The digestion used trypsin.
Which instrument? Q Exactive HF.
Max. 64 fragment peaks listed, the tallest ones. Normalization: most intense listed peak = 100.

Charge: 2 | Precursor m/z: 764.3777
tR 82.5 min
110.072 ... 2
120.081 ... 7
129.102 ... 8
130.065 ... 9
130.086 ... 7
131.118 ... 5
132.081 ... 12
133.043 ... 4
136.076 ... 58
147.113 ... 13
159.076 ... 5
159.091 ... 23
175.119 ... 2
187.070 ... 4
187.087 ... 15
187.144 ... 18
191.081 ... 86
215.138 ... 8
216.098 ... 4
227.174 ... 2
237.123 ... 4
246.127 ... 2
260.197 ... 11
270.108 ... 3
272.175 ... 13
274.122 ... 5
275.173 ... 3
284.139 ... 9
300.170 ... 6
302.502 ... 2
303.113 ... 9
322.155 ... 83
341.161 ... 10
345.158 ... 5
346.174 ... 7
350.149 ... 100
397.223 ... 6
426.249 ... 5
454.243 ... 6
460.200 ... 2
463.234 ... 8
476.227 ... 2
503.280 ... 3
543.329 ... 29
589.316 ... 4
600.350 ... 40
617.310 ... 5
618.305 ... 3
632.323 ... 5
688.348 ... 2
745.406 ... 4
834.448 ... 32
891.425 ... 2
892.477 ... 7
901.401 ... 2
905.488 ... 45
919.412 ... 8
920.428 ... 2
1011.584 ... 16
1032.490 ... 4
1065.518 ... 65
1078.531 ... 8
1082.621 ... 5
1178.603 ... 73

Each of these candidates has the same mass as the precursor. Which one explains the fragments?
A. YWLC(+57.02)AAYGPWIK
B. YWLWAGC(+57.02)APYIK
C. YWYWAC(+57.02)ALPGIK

YWLC(+57.02)AAYGPWIK, option A. b and y ions matched to peaks: 10 for A, 6 for B and 4 for C.

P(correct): 0.99
Peak labels:
129.102,y1-18
130.086,y1-17
133.043,immonium C(cam)
136.076,immonium Y
147.113,y1
159.091,immonium W
246.127,int. LC(+57.02)-28
260.197,y2
272.175,int. WL-28
274.122,int. LC(+57.02)
284.139,int. PW
300.170,int. WL
303.113,int. C(+57.02)AA
322.155,a2
341.161,int. GPW
345.158,int. LC(+57.02)A
350.149,b2
397.223,int. PWI
454.243,int. GPWI
460.200,int. WLC(+57.02)
463.234,b3
543.329,y4
600.350,y5
834.448,y7
905.488,y8
1065.518,y9
1178.603,y10
Probably co-isolated: DATYDAFLEDLQK/2 at m/z 764.86, with b2 187.070, y2 275.173, y4 503.280, y5 632.323, y6 745.406, y7 892.477